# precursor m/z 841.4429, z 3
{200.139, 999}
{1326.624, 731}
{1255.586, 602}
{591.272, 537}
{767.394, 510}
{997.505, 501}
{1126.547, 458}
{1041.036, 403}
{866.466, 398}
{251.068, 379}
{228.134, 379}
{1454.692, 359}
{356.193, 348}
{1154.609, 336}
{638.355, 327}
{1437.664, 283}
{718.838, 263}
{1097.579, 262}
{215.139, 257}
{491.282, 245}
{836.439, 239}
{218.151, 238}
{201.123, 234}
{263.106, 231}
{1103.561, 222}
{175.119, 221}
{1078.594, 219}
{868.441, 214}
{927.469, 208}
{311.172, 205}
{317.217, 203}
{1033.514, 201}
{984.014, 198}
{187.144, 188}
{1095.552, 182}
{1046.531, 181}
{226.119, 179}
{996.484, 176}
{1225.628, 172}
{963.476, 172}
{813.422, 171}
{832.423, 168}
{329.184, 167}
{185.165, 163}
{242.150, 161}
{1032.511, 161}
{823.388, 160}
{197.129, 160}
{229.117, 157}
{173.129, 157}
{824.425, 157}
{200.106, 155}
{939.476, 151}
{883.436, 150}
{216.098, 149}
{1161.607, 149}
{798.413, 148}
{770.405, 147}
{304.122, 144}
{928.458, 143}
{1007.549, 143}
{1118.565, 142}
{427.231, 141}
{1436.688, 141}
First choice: LTNLNLNNHRDVTTEILEDVAK
Confidence: fairly confident, 90%
Modified residues: none
Calculated mass: 2521.3136 Da
Explained intensity: 30%
Bond coverage: 9 of 21
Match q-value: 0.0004
Protein match: Tropomodulin (pdam_00003907, A0A3M6U697)
Protein positions: 219-240
Fragment matches:
| m/z | ion |
|---|---|
| 187.144 | a2 |
| 197.129 | b2-H2O |
| 200.139 | y2-H2O |
| 201.123 | y2-NH3 |
| 215.139 | b2 |
| 218.151 | y2 |
| 311.172 | b3-H2O |
| 317.217 | y3 |
| 329.184 | b3 |
| 813.422 | y14++ |
| 868.441 | b15++ |
| 927.469 | y16++ |
| 984.014 | y17++ |
| 1032.511 | y18-NH3++ |
| 1041.036 | y18++ |
| 1097.579 | y19++ |
| 1103.561 | b19++ |
| 1154.609 | y20++ |
Probable co-eluting peptide: NIQAEEMVEFSSGLK (2+, m/z 841.41): b2 228.134, b3 356.193, b4 427.231, y5 491.282, y6 638.355, y7 767.394, y8 866.466, y9 997.505, y10 1126.547, y11 1255.586, y12 1326.624, y13 1454.692

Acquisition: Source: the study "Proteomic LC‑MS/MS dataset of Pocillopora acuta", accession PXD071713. Species sampled: Pocillopora acuta. The study asks which coral proteins change at the onset of metamorphosis, from swimming planula to the metamorphosis-committed settler (stage 4). Pools of larvae from distinct brooding Pocillopora acuta parent colonies were sampled at both stages to consider maternal carry-over effects. Peptides were generated by digestion with trypsin. The spectra come from Q Exactive HF, and fragmentation was by HCD.